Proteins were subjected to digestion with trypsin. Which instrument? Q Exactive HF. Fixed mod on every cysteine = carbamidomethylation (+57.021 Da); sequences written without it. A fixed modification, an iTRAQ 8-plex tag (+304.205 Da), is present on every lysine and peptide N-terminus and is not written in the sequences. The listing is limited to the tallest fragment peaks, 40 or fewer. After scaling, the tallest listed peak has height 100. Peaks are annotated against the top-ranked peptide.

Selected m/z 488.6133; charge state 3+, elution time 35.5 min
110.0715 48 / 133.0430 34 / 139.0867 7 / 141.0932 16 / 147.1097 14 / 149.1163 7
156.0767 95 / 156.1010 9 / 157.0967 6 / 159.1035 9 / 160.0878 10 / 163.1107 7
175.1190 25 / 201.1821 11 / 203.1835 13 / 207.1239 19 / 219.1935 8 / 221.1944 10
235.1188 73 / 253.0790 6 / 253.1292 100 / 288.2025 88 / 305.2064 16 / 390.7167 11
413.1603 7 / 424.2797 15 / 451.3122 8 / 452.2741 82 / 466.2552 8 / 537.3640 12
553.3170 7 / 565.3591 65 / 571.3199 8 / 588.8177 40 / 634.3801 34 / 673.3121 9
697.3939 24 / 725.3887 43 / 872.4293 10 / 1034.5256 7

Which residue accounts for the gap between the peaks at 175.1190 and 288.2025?
Gap 113.0835: leucine or isoleucine (L/I), residue mass 113.0841.

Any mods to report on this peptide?
No modifications to list.

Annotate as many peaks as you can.
y1 +R (175.1190); y2 +I (288.2025); y5 +PAD (571.3199); b1 +F (452.2741); b4^2+ +GDR (390.7167); b8^2+ (588.8177); y5-H2O (553.3170); a1 (424.2797)

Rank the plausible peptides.
FGDRIPADIR [0.99]

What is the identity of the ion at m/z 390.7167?
The signal at m/z 390.7167 is annotated b4^2+: the first 4 residues (FGDR), charge 2+.

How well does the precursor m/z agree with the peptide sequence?
-1.3 ppm, based on a calculated m/z of 488.6139.